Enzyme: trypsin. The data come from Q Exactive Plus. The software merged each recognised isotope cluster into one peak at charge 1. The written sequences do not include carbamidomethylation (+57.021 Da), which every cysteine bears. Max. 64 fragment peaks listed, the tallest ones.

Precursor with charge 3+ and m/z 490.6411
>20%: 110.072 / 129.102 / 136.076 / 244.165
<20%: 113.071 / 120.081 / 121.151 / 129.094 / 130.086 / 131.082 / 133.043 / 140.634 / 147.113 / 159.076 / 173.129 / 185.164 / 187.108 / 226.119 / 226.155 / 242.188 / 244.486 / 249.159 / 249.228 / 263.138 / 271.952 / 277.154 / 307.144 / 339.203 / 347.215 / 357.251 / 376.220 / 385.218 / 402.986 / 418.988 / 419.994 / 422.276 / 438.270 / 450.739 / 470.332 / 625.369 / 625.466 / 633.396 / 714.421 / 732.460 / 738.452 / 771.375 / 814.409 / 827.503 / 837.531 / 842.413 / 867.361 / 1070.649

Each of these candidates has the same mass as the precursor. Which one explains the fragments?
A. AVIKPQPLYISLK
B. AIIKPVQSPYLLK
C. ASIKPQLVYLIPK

(C)
The matched b and y ions number 1 for A, 3 for B and 12 for C.

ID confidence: 99%
Fragment assignments: y1-H2O = 129.102; y1-NH3 = 130.086; a2 = 131.082; Imm-Y = 136.076; y1 = 147.113; b2 = 159.076; int PQ = 226.119; y2-H2O = 226.155; int IK = 242.188; y2 = 244.165; b5(2+) = 249.159; int VY = 263.138; int YL = 277.154; int PQL = 339.203; y3 = 357.251; int LVY = 376.220; int PQLV = 438.270; y4 = 470.332; b6 = 625.369; y5 = 633.396; int PQLVYL = 714.421; y6 = 732.460; b7 = 738.452; b8 = 837.531; y9 = 1070.649